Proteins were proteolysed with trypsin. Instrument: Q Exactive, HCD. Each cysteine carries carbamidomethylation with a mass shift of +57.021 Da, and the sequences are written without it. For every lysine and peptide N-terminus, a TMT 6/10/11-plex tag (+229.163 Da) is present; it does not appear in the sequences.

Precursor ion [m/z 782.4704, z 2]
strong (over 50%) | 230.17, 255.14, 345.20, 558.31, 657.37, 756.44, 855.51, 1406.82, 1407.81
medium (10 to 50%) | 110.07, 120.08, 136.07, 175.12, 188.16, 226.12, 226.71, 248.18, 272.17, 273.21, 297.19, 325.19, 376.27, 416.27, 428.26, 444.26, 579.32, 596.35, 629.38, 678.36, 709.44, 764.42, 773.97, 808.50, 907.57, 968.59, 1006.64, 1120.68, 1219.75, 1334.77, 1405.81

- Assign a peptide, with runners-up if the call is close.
  DVNVVVIPAGVPR - 0.99

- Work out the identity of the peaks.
  175.12  y1
272.17  y2
428.26  y4
596.35  y6
709.44  y7
808.50  y8
907.57  y9
1006.64  y10
1120.68  y11
1219.75  y12
345.20  b1
444.26  b2
558.31  b3
657.37  b4
756.44  b5
855.51  b6
968.59  b7
255.14  y2-NH3
579.32  y6-NH3
416.27  a2
629.38  a4
226.12  int PAG
325.19  int PAGV
230.17  tag ion